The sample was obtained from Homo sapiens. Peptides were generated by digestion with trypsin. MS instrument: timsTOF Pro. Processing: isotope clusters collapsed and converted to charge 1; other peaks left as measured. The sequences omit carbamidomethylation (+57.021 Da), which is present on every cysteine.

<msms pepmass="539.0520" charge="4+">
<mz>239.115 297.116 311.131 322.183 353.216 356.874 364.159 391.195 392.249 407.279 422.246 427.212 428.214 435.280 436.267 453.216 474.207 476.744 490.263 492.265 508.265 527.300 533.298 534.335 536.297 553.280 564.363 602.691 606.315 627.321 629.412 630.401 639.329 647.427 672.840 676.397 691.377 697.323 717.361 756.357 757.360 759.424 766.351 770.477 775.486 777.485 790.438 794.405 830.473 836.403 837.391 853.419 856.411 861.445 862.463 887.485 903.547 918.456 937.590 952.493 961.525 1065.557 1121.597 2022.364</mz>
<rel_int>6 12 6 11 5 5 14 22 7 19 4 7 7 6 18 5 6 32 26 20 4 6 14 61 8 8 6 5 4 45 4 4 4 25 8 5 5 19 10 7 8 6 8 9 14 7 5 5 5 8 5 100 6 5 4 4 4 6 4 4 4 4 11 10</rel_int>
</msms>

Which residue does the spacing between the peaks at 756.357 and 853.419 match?
Delta = 97.062; match: proline (P) (residue mass 97.053).

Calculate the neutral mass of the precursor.
2152.179 Da = 4 × (m/z − 1.00728).

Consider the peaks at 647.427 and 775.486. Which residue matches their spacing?
Here the gap is 128.059, a match for glutamine (Q) with its residue mass of 128.059.

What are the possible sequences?
LALHVLQQQGLVPEHVESR, confident, 99%

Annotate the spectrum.
internal PEH: 364.159
y3: 391.195
y7^2: 427.212
y8^2: 476.744
y4: 490.263
y9^2: 533.298
b5: 534.335
b10-NH3^2: 536.297
y10-NH3^2: 553.280
y5: 627.321
b6-H2O: 629.412
b6: 647.427
y6: 756.357
b7: 775.486
y7-NH3: 836.403
y7: 853.419
b8: 903.547
y8: 952.493
y9: 1065.557

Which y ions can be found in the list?
y3, y4, y5, y6, y7, y8 and y9.